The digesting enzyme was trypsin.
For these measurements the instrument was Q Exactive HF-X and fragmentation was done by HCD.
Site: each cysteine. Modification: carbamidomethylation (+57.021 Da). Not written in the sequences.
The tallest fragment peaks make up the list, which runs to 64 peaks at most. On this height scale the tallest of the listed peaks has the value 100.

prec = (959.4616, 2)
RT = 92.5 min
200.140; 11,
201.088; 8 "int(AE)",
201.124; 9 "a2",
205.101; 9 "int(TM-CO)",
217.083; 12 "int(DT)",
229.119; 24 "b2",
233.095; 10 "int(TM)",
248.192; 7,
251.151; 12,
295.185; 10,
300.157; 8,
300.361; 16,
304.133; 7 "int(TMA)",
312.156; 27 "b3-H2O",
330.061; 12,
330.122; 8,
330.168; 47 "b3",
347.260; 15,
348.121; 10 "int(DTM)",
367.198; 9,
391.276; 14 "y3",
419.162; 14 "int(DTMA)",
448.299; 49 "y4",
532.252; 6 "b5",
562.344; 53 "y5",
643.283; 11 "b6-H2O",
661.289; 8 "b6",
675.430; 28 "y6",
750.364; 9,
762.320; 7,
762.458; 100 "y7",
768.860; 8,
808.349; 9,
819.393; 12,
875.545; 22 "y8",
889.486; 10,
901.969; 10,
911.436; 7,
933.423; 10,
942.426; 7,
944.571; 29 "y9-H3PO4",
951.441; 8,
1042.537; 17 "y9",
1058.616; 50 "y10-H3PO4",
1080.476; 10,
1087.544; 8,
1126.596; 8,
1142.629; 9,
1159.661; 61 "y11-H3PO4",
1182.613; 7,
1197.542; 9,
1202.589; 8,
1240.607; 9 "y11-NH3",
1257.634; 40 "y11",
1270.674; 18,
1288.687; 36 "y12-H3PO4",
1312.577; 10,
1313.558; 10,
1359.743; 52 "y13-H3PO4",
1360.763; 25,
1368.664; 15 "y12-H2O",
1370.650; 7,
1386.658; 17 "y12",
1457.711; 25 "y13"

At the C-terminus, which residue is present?
It is arginine (R).

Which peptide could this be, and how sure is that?
#1 LDTMAETNS[Phospho]ISLNGPLR[Label:13C(6)] - almost certain

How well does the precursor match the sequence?
Calculated m/z: 959.4578; error: +4.0 ppm.

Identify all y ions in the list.
y3, y4, y5, y6, y7, y8, y9, y11, y12 and y13.